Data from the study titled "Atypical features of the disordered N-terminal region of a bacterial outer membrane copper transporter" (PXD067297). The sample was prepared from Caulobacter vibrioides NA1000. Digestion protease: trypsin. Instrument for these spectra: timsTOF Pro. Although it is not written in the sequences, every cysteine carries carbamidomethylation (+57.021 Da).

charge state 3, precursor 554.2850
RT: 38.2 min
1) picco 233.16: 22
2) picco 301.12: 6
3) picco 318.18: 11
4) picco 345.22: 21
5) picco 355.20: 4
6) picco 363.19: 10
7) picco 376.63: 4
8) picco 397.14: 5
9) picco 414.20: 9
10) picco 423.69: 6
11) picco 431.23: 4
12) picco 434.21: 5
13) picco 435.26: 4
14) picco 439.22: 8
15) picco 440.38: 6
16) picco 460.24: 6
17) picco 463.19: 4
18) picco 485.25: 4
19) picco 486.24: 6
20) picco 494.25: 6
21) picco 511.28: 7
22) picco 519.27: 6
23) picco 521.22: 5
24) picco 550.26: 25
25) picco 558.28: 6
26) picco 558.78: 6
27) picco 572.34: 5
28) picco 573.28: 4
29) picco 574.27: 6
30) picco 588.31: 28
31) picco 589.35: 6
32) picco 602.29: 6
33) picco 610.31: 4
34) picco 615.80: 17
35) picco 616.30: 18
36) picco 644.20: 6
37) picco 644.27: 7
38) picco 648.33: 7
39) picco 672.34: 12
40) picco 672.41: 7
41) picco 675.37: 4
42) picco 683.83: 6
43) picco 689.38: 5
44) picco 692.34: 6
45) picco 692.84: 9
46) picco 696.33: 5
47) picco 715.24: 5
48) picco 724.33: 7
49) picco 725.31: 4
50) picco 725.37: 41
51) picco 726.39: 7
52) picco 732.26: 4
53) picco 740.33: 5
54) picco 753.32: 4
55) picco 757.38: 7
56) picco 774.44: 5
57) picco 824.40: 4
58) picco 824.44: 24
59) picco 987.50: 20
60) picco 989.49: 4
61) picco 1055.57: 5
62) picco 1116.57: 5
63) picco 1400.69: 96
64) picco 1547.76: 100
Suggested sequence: IFGLDQYVHQDVAR
Probability correct: 0.99
Modified residues: none
Error: -2.2 ppm
Matched intensity: 61%
Bonds covered: 10 of 13
Source protein: Carboxymethylenebutenolidase (CCNA_00511, A0A0H3C611)
Organism: Caulobacter vibrioides
Cleavage: one end was not made by the enzyme
Annotation: 233.16 (a2), 318.18 (b3), 345.22 (y3), 363.19 (y6^2), 414.20 (int GLDQ), 485.25 (y8-H2O^2), 494.25 (y8^2), 558.28 (y9^2), 588.31 (y5), 615.80 (y10^2), 672.34 (y11^2), 692.34 (y12-NH3^2), 692.84 (y12-NH3^2 iso1), 725.37 (y6), 824.44 (y7), 987.50 (y8), 1400.69 (y12), 1547.76 (y13)